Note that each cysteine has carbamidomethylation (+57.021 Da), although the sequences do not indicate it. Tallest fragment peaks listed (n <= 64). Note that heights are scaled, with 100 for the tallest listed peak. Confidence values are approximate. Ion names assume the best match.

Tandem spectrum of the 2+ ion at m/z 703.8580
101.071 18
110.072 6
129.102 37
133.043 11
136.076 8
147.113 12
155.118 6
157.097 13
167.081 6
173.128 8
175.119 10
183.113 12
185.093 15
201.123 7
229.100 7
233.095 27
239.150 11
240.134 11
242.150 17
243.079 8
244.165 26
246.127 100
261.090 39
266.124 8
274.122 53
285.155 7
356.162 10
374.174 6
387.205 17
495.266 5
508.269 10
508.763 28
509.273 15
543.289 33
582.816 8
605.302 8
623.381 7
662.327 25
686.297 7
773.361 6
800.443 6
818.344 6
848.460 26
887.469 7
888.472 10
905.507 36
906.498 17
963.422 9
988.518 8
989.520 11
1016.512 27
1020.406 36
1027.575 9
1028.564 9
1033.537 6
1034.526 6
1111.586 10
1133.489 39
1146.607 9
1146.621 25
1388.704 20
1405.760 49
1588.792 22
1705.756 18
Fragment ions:
147.113  y1
244.165  y2
509.273  y4
848.460  y7
1033.537  y9
1146.621  y10
261.090  b2
374.174  b3
129.102  y1-H2O
887.469  y8-H2O
1016.512  y9-NH3
508.269  y9-H2O++
508.763  y9-NH3++
243.079  b2-H2O
356.162  b3-H2O
233.095  a2
605.302  PELHQ internal
101.071  imm Q
110.072  imm H
Suggested sequence: EMLQGPELHQPK
Est. probability: 0.99
Alternatives: none
Calculated mass: 1405.7024 Da
Explained intensity: 31%
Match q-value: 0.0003
Precursor neutral mass: 1405.701 Da
Order taken from the database: E1-M2, Q4-G5, P6-L8, H9-Q10

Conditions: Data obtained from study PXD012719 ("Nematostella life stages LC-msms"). Organism: Nematostella vectensis. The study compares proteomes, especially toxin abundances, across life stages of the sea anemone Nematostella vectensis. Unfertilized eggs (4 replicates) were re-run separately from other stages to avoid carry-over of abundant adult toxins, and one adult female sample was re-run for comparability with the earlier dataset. enzyme=trypsin. Measured on Q Exactive. Multiply charged fragments may be listed at their singly charged m/z, since the data were charge-deconvoluted.